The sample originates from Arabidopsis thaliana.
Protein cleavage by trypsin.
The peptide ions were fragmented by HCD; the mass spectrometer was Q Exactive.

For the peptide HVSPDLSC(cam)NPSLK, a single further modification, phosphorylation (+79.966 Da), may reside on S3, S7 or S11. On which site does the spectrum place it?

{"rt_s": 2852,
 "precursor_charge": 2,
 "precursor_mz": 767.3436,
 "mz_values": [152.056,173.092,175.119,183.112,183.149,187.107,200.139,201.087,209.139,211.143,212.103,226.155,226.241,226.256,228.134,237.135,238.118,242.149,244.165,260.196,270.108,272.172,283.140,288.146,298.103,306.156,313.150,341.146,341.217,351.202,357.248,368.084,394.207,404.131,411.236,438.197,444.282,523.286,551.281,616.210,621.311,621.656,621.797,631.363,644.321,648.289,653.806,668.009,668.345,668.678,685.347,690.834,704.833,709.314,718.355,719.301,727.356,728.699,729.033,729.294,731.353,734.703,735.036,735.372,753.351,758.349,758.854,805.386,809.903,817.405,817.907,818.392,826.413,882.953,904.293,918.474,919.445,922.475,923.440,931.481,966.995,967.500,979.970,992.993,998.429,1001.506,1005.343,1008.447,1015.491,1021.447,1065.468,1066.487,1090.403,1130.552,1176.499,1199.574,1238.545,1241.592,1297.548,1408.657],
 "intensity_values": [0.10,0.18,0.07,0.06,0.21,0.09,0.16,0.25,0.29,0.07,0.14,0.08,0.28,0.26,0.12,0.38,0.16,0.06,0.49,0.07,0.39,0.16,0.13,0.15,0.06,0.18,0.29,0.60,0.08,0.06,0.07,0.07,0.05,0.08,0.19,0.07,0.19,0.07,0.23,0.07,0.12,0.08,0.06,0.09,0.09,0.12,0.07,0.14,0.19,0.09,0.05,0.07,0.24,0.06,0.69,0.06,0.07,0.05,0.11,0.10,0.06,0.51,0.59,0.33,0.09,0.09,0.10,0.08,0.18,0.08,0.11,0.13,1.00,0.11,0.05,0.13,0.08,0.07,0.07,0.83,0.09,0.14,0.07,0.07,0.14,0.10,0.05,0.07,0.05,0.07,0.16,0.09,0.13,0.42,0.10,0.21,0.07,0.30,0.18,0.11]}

S3 bears the modification, and the peptide is HVS(ph)PDLSC(cam)NPSLK. Judged by b6 at 729.294, y8 at 918.474 and y10 at 1130.552, the fit is to S3 and not to S7. The modification must be on S3, not on S11, to fit y4 at 444.282, b9 at 1090.403 and y10 at 1130.552.

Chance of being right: 99%
Fragment annotation:
y2 +LK 260.196
y4 +PS 444.282
y6 +C(cam)N 718.355
y7 +S 805.386
y8 +L 918.474
y10 +PD 1130.552
y11 +S(ph) 1297.548
b2 +HV 237.135
b3 +S(ph) 404.131
b5 +PD 616.210
b6 +L 729.294
b9 +SC(cam)N 1090.403
y9-H2O 1015.491
y11-H3PO4 1199.574
b3-H3PO4 306.156
a2 209.139